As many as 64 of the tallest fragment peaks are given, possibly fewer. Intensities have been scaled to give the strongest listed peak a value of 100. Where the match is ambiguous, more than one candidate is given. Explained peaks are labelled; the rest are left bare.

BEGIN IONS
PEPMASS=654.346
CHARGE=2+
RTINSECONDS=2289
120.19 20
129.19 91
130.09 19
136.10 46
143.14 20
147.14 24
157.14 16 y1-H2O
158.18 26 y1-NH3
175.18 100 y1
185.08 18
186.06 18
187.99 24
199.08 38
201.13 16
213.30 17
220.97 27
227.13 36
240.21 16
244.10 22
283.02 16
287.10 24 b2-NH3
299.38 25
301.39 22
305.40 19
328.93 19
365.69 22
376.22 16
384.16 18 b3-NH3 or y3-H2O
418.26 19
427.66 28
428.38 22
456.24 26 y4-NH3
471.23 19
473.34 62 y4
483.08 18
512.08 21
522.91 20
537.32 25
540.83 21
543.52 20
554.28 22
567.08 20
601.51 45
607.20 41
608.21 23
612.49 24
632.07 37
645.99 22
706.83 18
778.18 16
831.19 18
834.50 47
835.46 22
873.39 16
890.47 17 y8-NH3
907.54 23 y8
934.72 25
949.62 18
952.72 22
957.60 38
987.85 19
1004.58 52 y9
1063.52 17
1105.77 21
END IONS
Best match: FRPESFAAQVR
Conf.: fairly confident
PTMs: none
Formula: C59H90N18O16
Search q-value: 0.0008
Organism: Mycolicibacterium smegmatis
Observed mass: 1306.677 Da
Residues the ladder does not order: F1-R2, E4-A7, A8-V10

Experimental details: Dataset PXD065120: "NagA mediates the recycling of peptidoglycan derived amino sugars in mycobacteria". Species: Mycolicibacterium smegmatis. Sample conditions: material: whole cells; medium: Middlebrook 7H9; time: mid-exponential phase (OD600 0.8); genotype: nagA deletion mutant. Proteins were proteolysed with trypsin. Spectrometer: Orbitrap Fusion. Fragments were measured at unit resolution, so match them within 0.5 m/z.